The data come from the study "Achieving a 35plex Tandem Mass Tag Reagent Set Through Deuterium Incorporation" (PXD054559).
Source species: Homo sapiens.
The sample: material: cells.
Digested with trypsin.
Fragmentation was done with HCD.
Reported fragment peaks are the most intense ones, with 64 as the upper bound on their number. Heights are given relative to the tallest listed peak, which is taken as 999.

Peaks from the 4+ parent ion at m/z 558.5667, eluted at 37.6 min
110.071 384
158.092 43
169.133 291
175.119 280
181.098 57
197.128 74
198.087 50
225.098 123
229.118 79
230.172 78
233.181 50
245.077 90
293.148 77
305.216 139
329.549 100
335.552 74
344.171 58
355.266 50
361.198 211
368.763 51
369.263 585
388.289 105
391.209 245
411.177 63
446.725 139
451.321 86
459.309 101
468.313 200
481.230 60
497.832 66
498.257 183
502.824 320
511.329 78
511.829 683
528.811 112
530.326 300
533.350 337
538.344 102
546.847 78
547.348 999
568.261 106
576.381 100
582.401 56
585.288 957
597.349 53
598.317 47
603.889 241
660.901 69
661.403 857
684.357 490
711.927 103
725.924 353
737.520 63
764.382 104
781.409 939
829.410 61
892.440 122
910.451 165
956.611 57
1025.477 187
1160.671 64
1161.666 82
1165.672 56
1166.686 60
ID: [+304.2071]-K[+304.2071]PTSALDEPVSHWR
Confidence in the match: very strong, 99%
PTMs: a TMTpro tag on the N-terminus and a TMTpro tag on K1; Chemical formula: C88[13C]14H161N23[15N]4O28; Precursor error: +1.0 ppm; Bond coverage: 12 of 13; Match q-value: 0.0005; Protein match: Lipid scramblase CLPTM1L (CLPTM1L, Q96KA5); Position in protein: 158-171; Residues whose order the peaks leave open: P2-T3
Fragment annotation:
110.071 384 Imm-H
158.092 43 y1-17
169.133 291 internal PV-28
175.119 280 y1
181.098 57 ?
197.128 74 internal PV
198.087 50 ?
225.098 123 internal SH
229.118 79 internal LD
230.172 78 ?
233.181 50 ?
245.077 90 internal DE
293.148 77 y4^2
305.216 139 whole tag
329.549 100 ?
335.552 74 ?
344.171 58 y2-17
355.266 50 ?
361.198 211 y2
368.763 51 ?
369.263 585 b1^2
388.289 105 ?
391.209 245 y6^2
411.177 63 internal SHW
446.725 139 y7-18^2
451.321 86 ?
459.309 101 b3-18^2
468.313 200 b3^2
481.230 60 y3-17
497.832 66 ?
498.257 183 y3
502.824 320 b4-18^2
511.329 78 ?
511.829 683 b4^2
528.811 112 ?
530.326 300 ?
533.350 337 ?
538.344 102 b5-18^2
546.847 78 ?
547.348 999 b5^2
568.261 106 y4-17
576.381 100 ?
582.401 56 ?
585.288 957 y4
597.349 53 ?
598.317 47 ?
603.889 241 b6^2
660.901 69 ?
661.403 857 b7^2
684.357 490 y5
711.927 103 ?
725.924 353 b8^2
737.520 63 b1
764.382 104 y6-17
781.409 939 y6
829.410 61 ?
892.440 122 y7-18
910.451 165 y7
956.611 57 ?
1025.477 187 y8
1160.671 64 ?
1161.666 82 ?
1165.672 56 ?
1166.686 60 ?